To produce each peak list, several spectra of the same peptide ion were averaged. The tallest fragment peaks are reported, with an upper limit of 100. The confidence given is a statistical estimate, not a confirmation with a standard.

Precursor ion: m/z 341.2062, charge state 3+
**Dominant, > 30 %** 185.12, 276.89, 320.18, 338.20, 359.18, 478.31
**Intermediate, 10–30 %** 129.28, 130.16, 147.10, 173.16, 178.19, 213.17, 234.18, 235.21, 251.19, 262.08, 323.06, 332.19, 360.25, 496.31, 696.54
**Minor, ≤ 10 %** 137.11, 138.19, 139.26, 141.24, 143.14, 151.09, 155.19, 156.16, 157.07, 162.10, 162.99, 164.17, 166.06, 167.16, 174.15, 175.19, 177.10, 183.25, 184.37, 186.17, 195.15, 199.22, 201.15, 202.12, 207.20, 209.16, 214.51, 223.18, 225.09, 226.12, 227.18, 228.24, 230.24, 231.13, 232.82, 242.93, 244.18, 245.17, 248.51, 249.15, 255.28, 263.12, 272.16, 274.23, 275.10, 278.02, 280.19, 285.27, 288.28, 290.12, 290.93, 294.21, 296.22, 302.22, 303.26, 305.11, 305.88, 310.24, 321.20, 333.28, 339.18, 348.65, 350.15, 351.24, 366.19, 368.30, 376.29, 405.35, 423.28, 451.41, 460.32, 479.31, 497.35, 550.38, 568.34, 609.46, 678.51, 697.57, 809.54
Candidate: LVLSLHPDK
Match confidence: secure, 99%
Formula: C47H80N12O13
Calculated mass: 1020.5968 Da
Matched intensity: 34%
Backbone bonds with an ion: 5 of 8
Order taken from the database: L1-V2, L3-L5
Peaks accounted for: y1 (147.10), y2 (262.08), y3 (359.18), y4 (496.31), y7 (809.54), b2 (213.17), b6^2+ (332.19), y2-H2O (244.18), b2-H2O (195.15), a2 (185.12), y3 13C (360.25), y4 13C (497.35)

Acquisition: organism=Zea mays. Fragmentation | HCD. Expect fragment mass errors of up to 0.5 m/z.